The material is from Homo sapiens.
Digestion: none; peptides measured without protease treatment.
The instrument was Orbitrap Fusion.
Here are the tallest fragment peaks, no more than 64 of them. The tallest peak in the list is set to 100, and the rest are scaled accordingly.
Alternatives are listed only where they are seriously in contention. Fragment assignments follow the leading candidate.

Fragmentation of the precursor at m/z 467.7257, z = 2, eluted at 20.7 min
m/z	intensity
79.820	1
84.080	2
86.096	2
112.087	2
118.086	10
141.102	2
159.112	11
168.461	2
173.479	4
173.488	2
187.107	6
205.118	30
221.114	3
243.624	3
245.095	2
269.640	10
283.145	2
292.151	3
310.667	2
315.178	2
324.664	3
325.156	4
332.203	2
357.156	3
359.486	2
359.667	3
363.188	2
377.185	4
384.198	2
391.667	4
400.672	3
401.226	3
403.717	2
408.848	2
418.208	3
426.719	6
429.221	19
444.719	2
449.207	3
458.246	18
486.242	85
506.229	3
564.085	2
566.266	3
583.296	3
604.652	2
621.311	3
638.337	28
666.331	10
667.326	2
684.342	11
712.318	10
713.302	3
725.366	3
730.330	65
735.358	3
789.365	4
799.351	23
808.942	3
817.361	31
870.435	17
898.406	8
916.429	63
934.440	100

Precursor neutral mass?
933.437 Da; that is (m/z − 1.00728) times 2.

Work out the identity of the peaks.
112.09 -> immonium R-NH3, 118.09 -> y(1), 187.11 -> y(2)-H2O, 205.12 -> y(2), 243.62 -> b(5)^2+, 245.10 -> internal PM(+15.99), 283.15 -> b(6)-H2O^2+, 292.15 -> b(6)^2+, 315.18 -> b(3), 357.16 -> b(7)-NH3^2+, 400.67 -> b(8)-NH3^2+, 401.23 -> a(4), 429.22 -> b(4), 449.21 -> y(4), 458.25 -> a(5), 486.24 -> b(5), 506.23 -> y(5), 566.27 -> b(6)-NH3, 583.30 -> b(6), 666.33 -> b(7)-CH4SO, 712.32 -> b(7)-H2O, 713.30 -> b(7)-NH3, 730.33 -> b(7), 789.37 -> a(8), 799.35 -> b(8)-H2O, 817.36 -> b(8), 934.44 -> prec

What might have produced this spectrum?
RTGNGPM(+15.99)SV, 99%

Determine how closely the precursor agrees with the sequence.
The computed m/z is 467.7242; the error is therefore +3.2 ppm.

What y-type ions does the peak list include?
y1, y2, y4 and y5.